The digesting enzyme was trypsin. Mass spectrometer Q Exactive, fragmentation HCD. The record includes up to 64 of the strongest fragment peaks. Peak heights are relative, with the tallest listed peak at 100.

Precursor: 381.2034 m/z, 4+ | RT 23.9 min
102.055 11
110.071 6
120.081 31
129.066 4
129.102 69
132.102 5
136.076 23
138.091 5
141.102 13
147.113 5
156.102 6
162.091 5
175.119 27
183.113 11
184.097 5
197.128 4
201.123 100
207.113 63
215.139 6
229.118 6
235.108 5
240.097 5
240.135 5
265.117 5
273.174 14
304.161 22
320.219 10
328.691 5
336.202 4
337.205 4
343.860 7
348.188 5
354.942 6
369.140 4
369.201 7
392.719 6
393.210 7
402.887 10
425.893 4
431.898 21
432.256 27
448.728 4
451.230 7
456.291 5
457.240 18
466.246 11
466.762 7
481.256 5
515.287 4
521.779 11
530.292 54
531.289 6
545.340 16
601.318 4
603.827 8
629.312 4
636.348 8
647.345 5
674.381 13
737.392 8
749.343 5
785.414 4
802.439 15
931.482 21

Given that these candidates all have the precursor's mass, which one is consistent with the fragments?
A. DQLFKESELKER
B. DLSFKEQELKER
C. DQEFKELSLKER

The answer is B. Matched ions (b and y): 6 for A, 15 for B and 5 for C.

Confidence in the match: 0.99
Peak annotations:
102.055 immonium E
120.081 immonium F
175.119 y1
201.123 a2
207.113 int. SF-CO
229.118 b2
235.108 int. SF
273.174 y4^2
304.161 y2
328.691 y5-H2O^2
392.719 y6-H2O^2
393.210 y6-NH3^2
402.887 y9^3
431.898 y10^3
432.256 y3
457.240 y7-H2O^2
466.246 y7^2
521.779 y8-NH3^2
530.292 y8^2
545.340 y4
603.827 y9^2
647.345 y10^2
674.381 y5
785.414 y6-NH3
802.439 y6
931.482 y7